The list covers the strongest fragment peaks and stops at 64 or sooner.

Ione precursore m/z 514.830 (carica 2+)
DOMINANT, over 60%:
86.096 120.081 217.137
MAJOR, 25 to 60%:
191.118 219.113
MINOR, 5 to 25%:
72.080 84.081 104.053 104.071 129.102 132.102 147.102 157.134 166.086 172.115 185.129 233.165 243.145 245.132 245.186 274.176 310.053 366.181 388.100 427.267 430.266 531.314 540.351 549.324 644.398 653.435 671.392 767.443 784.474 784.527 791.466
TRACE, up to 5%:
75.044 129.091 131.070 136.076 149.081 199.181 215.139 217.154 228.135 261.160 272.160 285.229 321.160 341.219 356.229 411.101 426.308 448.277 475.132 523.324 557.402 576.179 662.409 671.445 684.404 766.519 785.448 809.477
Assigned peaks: 84.08 -> imm K-NH3; 86.10 -> imm L/I; 104.05 -> imm M; 132.10 -> y(1); 217.14 -> a(2); 245.13 -> b(2); 245.19 -> y(2); 341.22 -> internal ILN; 356.23 -> internal LNK; 426.31 -> internal KALL; 427.27 -> internal LNKA; 557.40 -> y(5); 671.39 -> b(6); 671.45 -> y(6); 767.44 -> b(7)-NH3; 784.47 -> b(7); 784.53 -> y(7)
Rank 1: MILNKALLL - high, 99%
Molecular formula: C48H89N11O11S | Intensity explained: 40% | Bond coverage: 6 of 8 | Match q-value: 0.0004 | From protein: HLA class II histocompatibility antigen, DQ alpha 2 chain (HLA-DQA2, P01906) | Residues: 1-9 | Organism: Homo sapiens | Neutral mass: 1027.645 Da | Order taken from the database: M1-I2, K5-A6

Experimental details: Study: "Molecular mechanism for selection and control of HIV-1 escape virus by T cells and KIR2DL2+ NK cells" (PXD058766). Species listed for the study: Homo sapiens and Human immunodeficiency virus 1. The sample: strain: CD4.221-C*12:02; material: B lymphoblastoid cells; treatment: HIV-1 NL4-3 PolV472A infection; genotype: virus Pol V472A mutant; time: 3 days post infection; extract: HLA class I peptides (W6/32 immunoprecipitation); fraction: even fraction pool. No digest: the peptides were measured without adding a protease. Note that the instrument was Q Exactive HF.